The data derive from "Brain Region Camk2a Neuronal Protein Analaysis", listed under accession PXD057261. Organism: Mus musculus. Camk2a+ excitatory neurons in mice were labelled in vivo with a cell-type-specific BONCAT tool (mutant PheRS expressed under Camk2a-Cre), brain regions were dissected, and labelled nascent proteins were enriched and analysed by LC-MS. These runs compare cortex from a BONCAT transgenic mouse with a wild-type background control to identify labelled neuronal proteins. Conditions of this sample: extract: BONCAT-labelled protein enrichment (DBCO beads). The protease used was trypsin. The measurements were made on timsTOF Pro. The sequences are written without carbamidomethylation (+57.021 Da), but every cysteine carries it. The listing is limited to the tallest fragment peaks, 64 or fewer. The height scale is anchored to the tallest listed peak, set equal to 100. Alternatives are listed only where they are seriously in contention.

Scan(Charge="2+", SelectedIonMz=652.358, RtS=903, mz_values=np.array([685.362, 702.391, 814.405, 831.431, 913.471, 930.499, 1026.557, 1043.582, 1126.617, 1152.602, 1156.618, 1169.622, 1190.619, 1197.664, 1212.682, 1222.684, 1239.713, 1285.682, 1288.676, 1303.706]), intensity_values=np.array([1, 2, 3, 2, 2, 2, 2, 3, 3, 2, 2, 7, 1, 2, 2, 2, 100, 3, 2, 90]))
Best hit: LM[Oxidation]LVEEELRR
Confidence: 0.90
Modified residues: oxidation on M2
Chemical formula: C55H98N16O18S
Calculated monoisotopic mass: 1302.6966 Da
Intensity explained: 48%
Bonds covered: 5 of 9
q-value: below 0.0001
Measured neutral mass: 1302.701 Da
Order not shown by the fragments: E6-R10
Identified fragments: 702.391 y5, 831.431 y6, 930.499 y7, 1043.582 y8, 1190.619 y9, 685.362 y5-NH3, 814.405 y6-NH3, 913.471 y7-NH3, 1026.557 y8-NH3, 1126.617 y9-CH4SO, 1303.706 precursor